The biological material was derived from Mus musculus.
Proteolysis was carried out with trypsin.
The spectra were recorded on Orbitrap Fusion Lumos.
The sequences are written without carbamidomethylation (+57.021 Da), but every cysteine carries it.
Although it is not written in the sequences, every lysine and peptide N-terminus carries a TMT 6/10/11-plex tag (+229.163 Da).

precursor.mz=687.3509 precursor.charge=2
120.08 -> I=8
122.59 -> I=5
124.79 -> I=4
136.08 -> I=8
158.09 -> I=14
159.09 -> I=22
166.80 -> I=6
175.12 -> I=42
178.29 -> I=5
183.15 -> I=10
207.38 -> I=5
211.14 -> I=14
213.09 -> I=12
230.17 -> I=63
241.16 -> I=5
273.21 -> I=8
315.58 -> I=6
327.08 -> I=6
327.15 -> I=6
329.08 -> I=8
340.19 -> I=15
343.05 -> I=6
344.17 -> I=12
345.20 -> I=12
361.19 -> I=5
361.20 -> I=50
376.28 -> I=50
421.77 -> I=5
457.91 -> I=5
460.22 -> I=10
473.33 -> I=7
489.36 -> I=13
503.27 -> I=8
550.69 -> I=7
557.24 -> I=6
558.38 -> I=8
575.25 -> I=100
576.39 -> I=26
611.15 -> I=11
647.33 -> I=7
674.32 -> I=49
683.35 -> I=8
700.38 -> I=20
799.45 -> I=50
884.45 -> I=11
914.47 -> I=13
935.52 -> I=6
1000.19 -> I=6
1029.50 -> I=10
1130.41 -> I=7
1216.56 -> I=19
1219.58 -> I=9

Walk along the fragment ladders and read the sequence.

Converting the precursor at m/z 687.3509 (2+) to neutral mass gives 1372.687 Da.

y-ion ladder, read starting at the C-terminus, from H2O plus a proton (19.018):
y1 175.12: +156.10 = R
y2 361.20: +186.08 = W
y? 700.38: +339.18 = a gap, left open
y? 799.45: +99.07 = V
y? 914.47: +115.02 = D
y? 1029.50: +115.03 = D
Subtract the last y ion from the whole peptide (MH+): 344.19 = D with the terminal +229.16

The b series goes from the N-terminus, and its starting value is a proton (1.007):
b1 345.20: +344.19 = D with the terminal +229.16
b2 460.22: +115.02 = D
b3 575.25: +115.03 = D
b4 674.32: +99.07 = V
b6 884.45: +210.13 = perhaps L/I + P (order unknown)
From: last b ion; to: whole peptide (MH+ - H2O); difference: 471.23 = a gap, left open

Across the two ladders, b 884.45 to the complement of y 361.20: 129.05 = E

Putting the steps together: DDDV<210.13>EWR. This is not a full sequence.

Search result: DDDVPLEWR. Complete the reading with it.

PL accounts for the 210.13 gap (calc. 210.137).
Total: 1372.683 Da calculated, 1372.687 Da from the precursor.

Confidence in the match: 0.99
Annotation: y1-NH3 158.09 | Imm-W 159.09 | y1 175.12 | PL-CO internal 183.15 | PL internal 211.14 | cleaved tag 230.17 | PLE internal 340.19 | y2-NH3 344.17 | b1 345.20 | y2 361.20 | b2 460.22 | b3-H2O 557.24 | b3 575.25 | b4 674.32 | y5-NH3 683.35 | y5 700.38 | y6 799.45 | b6 884.45 | y7 914.47 | y8 1029.50